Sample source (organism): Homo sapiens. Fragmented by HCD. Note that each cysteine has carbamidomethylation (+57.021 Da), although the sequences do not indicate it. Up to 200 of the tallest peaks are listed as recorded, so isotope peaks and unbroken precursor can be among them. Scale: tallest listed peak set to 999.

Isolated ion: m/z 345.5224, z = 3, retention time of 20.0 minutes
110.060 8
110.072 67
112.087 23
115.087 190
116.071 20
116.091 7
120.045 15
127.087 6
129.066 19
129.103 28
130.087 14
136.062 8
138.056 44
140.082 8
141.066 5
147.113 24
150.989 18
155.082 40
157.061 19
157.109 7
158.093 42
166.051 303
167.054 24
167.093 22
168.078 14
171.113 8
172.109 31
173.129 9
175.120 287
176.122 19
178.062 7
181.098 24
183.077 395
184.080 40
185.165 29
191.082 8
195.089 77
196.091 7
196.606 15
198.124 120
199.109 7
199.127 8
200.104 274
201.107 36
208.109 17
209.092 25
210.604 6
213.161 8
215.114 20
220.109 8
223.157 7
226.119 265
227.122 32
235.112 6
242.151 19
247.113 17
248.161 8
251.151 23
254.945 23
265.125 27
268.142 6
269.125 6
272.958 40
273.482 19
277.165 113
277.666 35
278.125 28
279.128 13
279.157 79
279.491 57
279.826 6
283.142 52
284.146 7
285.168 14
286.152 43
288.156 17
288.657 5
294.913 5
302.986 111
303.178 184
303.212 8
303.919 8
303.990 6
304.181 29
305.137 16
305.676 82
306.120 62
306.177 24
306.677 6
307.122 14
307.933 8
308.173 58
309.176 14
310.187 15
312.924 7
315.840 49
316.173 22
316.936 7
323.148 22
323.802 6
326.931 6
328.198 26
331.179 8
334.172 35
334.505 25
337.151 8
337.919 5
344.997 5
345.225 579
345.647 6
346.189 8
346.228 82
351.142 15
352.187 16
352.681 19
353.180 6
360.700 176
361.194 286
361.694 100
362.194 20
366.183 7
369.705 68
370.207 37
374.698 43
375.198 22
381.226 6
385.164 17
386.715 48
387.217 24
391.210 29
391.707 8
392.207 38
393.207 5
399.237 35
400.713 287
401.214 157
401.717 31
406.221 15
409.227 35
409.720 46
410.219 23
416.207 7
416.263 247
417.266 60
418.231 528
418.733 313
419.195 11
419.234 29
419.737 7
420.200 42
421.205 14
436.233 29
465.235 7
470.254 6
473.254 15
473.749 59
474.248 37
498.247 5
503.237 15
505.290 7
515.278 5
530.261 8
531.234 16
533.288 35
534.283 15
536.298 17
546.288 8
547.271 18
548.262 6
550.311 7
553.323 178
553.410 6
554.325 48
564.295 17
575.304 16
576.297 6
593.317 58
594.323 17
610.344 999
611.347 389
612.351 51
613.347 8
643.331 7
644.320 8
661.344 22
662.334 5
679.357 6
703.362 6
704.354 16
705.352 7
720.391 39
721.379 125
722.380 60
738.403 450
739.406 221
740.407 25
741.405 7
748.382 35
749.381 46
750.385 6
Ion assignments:
* 175.120 = y1 +R
* 303.178 = y2 +Q
* 416.263 = y3 +L
* 553.323 = y4 +H
* 277.165 = y4^2+
* 610.344 = y5 +G
* 305.676 = y5^2+
* 738.403 = y6 +Q
* 369.705 = y6^2+
* 418.231 = y7^2+ +P
* 279.157 = y7^3+
* 200.104 = b2 +AQ
* 157.109 = y1-H2O
* 158.093 = y1-NH3
* 285.168 = y2-H2O
* 286.152 = y2-NH3
* 399.237 = y3-NH3
* 536.298 = y4-NH3
* 593.317 = y5-NH3
* 721.379 = y6-NH3
* 361.194 = y6-NH3^2+
* 409.720 = y7-NH3^2+
* 473.749 = y8-NH3^2+
* 183.077 = b2-NH3
* 172.109 = a2
* 167.093 = GH-CO internal
* 195.089 = GH internal
* 198.124 = QP-CO internal
* 223.157 = HL-CO internal
* 226.119 = QP internal
* 242.151 = LQ internal
* 251.151 = HL internal
* 283.142 = PQG internal
* 308.173 = GHL internal
* 323.148 = QGH internal
* 420.200 = PQGH internal
* 436.233 = QGHL internal
* 533.288 = PQGHL internal
* 661.344 = PQGHLQ internal
* 110.072 = imm H
* 112.087 = imm R-NH3
* 176.122 = y1 iso1
* 184.080 = b2-NH3 iso1
* 196.091 = GH internal iso1
* 199.127 = QP-CO internal iso1
* 201.107 = b2 iso1
* 227.122 = QP internal iso1
* 277.666 = y4^2+ iso1
* 279.491 = y7^3+ iso1
* 279.826 = y7^3+ iso2
* 284.146 = PQG internal iso1
* 306.177 = y5^2+ iso1
* 306.677 = y5^2+ iso2
* 309.176 = GHL internal iso1
* 361.694 = y6-NH3^2+ iso1
* 362.194 = y6-NH3^2+ iso2
* 370.207 = y6^2+ iso1
* 410.219 = y7-NH3^2+ iso1
* 417.266 = y3 iso1
* 418.733 = y7^2+ iso1
* 419.234 = y7^2+ iso2
* 419.737 = y7^2+ iso3
* 421.205 = PQGH internal iso1
* 474.248 = y8-NH3^2+ iso1
* 554.325 = y4 iso1
* 594.323 = y5-NH3 iso1
* 611.347 = y5 iso1
* 612.351 = y5 iso2
* 722.380 = y6-NH3 iso1
* 739.406 = y6 iso1
* 740.407 = y6 iso2
* 741.405 = y6 iso3
Leading candidate: AQPQGHLQR - 99%
PTMs: none | Elemental formula: C43H71N17O13 | Calculated monoisotopic mass: 1033.5417 Da | Precursor mass error: +3.5 ppm | Bonds covered: 7 of 8 | Protein: Class A basic helix-loop-helix protein 15 (BHLHA15, Q7RTS1) | Residues: 169-177 | Protein's organism: Homo sapiens | Measured neutral mass: 1033.545 Da | Order taken from the database: A1-Q2